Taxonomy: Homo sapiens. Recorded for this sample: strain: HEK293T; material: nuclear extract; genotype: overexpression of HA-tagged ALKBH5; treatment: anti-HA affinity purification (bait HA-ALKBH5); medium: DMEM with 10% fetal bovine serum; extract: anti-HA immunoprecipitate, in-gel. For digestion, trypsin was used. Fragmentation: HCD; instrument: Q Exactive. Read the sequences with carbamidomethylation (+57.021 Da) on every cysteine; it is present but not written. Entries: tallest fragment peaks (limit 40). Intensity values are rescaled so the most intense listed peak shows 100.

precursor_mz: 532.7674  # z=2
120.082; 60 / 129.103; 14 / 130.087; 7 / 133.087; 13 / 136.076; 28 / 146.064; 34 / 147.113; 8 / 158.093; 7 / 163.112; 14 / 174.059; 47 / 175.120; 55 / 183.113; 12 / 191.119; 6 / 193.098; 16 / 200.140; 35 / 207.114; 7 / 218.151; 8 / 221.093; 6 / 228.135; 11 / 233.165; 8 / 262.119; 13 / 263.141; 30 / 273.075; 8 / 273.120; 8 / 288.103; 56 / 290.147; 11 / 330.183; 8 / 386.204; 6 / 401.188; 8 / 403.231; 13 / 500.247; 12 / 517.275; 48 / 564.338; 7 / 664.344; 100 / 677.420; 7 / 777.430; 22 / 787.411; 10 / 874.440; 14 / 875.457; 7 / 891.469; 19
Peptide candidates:
#1 (+42.01)-MNLFNLDR, 0.99
Error: +7.7 ppm; Explained intensity: 72%; Bonds covered: 7 of 7; From protein: SWI/SNF-related matrix-associated actin-dependent regulator of chromatin subfamily A containing DEAD/H box 1 (SMARCAD1, Q9H4L7); Protein positions: 1-8; Species: Homo sapiens; Order not fixed by the main ion series: none
Identified fragments:
120.082; 60 = imm F / 129.103; 14 = n/a / 130.087; 7 = n/a / 133.087; 13 = n/a / 136.076; 28 = n/a / 146.064; 34 = a1 / 147.113; 8 = n/a / 158.093; 7 = y1-NH3 / 163.112; 14 = n/a / 174.059; 47 = b1 / 175.120; 55 = y1 / 183.113; 12 = n/a / 191.119; 6 = n/a / 193.098; 16 = n/a / 200.140; 35 = internal-NL-CO / 207.114; 7 = n/a / 218.151; 8 = n/a / 221.093; 6 = n/a / 228.135; 11 = internal-NL / 233.165; 8 = n/a / 262.119; 13 = internal-FN / 263.141; 30 = n/a / 273.075; 8 = n/a / 273.120; 8 = y2-NH3 / 288.103; 56 = b2 / 290.147; 11 = y2 / 330.183; 8 = n/a / 386.204; 6 = y3-NH3 / 401.188; 8 = b3 / 403.231; 13 = y3 / 500.247; 12 = y4-NH3 / 517.275; 48 = y4 / 564.338; 7 = n/a / 664.344; 100 = y5 / 677.420; 7 = n/a / 777.430; 22 = y6 / 787.411; 10 = n/a / 874.440; 14 = y7-NH3 / 875.457; 7 = n/a / 891.469; 19 = y7